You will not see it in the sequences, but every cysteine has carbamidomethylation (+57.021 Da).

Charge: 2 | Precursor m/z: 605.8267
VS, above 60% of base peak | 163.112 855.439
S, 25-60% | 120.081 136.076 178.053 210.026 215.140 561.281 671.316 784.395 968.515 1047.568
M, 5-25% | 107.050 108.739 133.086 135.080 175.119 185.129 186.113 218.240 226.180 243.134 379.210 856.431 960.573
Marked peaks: 175.119 -> y1 | 379.210 -> y3 | 671.316 -> y5 | 784.395 -> y6 | 855.439 -> y7 | 968.515 -> y8 | 243.134 -> b2 | 215.140 -> a2 | 185.129 -> int(IA) | 120.081 -> Imm-F | 136.076 -> Imm-Y
Match: ELIALYEGFR
Reliability: almost certain, 99%
Lower-ranked matches: none
Modifications: none
Formula: C57H87N13O16
Mass error: -0.4 ppm
Explained intensity: 49%

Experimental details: Digestion enzyme: trypsin. Acquired on Q Exactive with HCD.